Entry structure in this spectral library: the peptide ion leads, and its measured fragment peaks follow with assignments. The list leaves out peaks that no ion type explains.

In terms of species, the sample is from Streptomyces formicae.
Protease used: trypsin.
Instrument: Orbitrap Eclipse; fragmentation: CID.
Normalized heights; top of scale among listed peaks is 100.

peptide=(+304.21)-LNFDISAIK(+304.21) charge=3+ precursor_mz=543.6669
```
451.3160|100% <y1+>
564.3950|80% <y2+>
1065.5740|8% <b7+>
794.4240|8% <b4+>
722.4821|7% <y4+>
635.4351|7% <y3+>
907.5360|5% <b5+>
```
Confidence in the match: 0.99

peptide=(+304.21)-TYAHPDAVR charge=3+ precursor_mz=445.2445
```
557.3060|100% <y5+>
640.3730|62% <b3+>
389.2070|56% <b4++>
279.1451|21% <y5++>
777.4120|10% <b4+>
580.3010|6% <b8++>
569.3150|5% <b2+>
694.3400|3% <y6+>
```
Confidence in the match: 0.95

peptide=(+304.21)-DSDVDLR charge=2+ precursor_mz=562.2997
```
836.4140|100% <b5+>
288.2010|66% <y2+>
622.2980|13% <b3+>
420.2310|6% <b1+>
704.3550|4% <y6+>
553.7930|3% <p-NH3++>
949.4860|3% <b6+>
```
Confidence in the match: 0.95

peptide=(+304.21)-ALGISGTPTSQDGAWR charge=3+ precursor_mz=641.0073
```
1017.5070|100% <y9+>
659.4330|78% <b4+>
904.5471|75% <b7+>
746.4771|44% <b5+>
546.3600|28% <b3+>
905.5391|22% <b7+ isotope>
588.2860|20% <y11++>
920.4171|19% <y8+>
707.8630|17% <y14-H2O++>
819.3691|17% <y7+>
604.2700|16% <y5+>
803.4980|16% <b6+>
732.3480|15% <y6+>
631.7930|15% <y12++>
999.4780|8% <y9-H2O+>
1000.4691|7% <y9-NH3+>
708.3181|6% <y14-NH3++>
886.5190|5% <b7-H2O+>
1244.5751|5% <y12-H2O+>
```
Confidence in the match: 0.99

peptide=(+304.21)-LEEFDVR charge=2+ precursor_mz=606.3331
```
938.4910|100% <b5+>
676.3931|4% <b3+>
536.2781|4% <y4+>
547.3350|3% <b2+>
1037.5111|3% <b6+>
794.3920|1% <y6+>
```
Confidence in the match: 0.99